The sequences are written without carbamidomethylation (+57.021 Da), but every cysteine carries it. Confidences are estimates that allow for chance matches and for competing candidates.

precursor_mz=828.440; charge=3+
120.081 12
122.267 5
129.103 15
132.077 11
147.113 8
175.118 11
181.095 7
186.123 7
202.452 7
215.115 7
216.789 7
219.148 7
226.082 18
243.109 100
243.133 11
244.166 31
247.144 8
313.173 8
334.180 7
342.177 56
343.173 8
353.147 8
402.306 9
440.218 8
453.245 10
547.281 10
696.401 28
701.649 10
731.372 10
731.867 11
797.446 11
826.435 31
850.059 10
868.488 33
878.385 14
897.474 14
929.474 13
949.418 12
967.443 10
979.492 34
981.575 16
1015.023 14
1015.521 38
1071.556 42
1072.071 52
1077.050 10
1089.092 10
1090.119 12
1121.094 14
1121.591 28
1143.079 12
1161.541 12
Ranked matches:
- NQVLATYM[+15.9949]SHELVLATPQNLPK (confidence 99%)
PTMs: oxidation on M8
Share of listed intensity explained: 55%
Cleavages seen: 11 of 21
Source protein: BCL-6 corepressor-like protein 1 (BCORL1, Q5H9F3)
Observed mass: 2482.298 Da
Stretches of unproven order: N1-Q2, T6-H10, E11-V13, P17-L20
Identified fragments:
- y1-H2O, 129.103
- y1, 147.113
- a2, 215.115
- b2-NH3, 226.082
- b2, 243.109
- int EL, 243.133
- y2, 244.166
- b3, 342.177
- int PQNL, 453.245
- y6, 696.401
- y7, 797.446
- y8, 868.488
- y17(2+), 979.492
- y9, 981.575
- y18(2+), 1015.023
- y19(2+), 1071.556
- y20(2+), 1121.094
- y20(2+) 13C, 1121.591
- b10, 1161.541

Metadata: Species sampled: Homo sapiens. The sample: run type: fraction series; strain: HEK293; material: cells; dose: 250 µg peptide; fraction: 04. Proteins were proteolysed with trypsin. Fragmentation by HCD.